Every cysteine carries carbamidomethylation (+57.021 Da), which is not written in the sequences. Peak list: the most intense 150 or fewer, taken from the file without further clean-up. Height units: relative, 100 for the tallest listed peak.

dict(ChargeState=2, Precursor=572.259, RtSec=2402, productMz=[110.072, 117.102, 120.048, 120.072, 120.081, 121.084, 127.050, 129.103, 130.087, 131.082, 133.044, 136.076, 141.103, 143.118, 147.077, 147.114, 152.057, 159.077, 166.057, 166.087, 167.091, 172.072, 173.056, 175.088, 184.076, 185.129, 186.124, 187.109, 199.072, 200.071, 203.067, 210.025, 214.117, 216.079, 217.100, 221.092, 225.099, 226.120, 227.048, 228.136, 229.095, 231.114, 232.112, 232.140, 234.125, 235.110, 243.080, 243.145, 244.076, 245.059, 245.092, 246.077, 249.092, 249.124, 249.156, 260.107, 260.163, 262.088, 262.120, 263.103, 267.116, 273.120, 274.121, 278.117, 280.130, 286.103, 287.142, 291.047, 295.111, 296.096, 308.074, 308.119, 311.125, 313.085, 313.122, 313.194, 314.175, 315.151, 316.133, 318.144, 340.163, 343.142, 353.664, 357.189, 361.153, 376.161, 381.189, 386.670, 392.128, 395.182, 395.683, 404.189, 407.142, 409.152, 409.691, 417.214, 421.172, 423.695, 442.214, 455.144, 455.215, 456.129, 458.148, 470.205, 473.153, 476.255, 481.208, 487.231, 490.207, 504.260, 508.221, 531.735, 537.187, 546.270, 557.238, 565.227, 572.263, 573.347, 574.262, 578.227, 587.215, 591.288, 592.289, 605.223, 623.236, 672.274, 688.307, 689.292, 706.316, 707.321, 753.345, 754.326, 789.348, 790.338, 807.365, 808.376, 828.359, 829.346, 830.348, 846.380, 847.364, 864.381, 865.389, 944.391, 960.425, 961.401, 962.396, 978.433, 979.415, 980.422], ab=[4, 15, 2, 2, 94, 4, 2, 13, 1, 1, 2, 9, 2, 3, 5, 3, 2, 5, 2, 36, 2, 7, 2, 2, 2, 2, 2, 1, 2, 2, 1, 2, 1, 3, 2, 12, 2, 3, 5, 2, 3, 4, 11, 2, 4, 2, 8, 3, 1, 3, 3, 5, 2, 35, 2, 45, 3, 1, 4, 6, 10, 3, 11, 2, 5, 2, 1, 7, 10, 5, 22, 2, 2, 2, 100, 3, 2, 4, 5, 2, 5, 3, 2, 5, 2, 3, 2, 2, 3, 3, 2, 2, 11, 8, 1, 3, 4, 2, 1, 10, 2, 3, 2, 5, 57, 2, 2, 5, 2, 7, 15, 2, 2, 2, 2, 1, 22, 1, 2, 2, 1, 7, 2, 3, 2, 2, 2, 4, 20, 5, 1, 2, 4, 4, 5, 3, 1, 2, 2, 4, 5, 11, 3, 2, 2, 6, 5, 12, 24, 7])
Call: KNNFSDTGNF
Conf.: high
Intensity explained: 31%
Bond coverage: 8 of 9
Source protein: Large ribosomal subunit protein uL5 (rpl11, Q6IQI6)
Location: 96-105
Taxon: Danio rerio
Neutral mass: 1142.503 Da
Specificity: one end was not made by the enzyme
Ions assigned:
mz,ion
166.087,y1+
280.130,y2+
243.145,b2+
357.189,b3+
504.260,b4+
591.288,b5+
706.316,b6+
353.664,b6++
807.365,b7+
404.189,b7++
864.381,b8+
978.433,b9+
262.120,y2-H2O+
263.103,y2-NH3+
421.172,y4-NH3+
623.236,y6-NH3+
226.120,b2-NH3+
340.163,b3-NH3+
487.231,b4-NH3+
574.262,b5-NH3+
287.142,b5-H2O++
688.307,b6-H2O+
689.292,b6-NH3+
789.348,b7-H2O+
790.338,b7-NH3+
395.182,b7-H2O++
846.380,b8-H2O+
847.364,b8-NH3+
423.695,b8-H2O++
960.425,b9-H2O+
961.401,b9-NH3+
481.208,b9-NH3++
273.120,int TGN
376.161,int NNF
120.081,imm F
121.084,imm F iso1
167.091,y1+ iso1
395.683,b7-H2O++ iso1
592.289,b5+ iso1
707.321,b6+ iso1
808.376,b7+ iso1
865.389,b8+ iso1

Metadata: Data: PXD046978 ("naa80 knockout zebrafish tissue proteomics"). The sample is from Danio rerio. Conditions of this sample: material: gut; genotype: wild type. Protease: trypsin. MS instrument: Orbitrap Exploris 480 | fragmentation: HCD.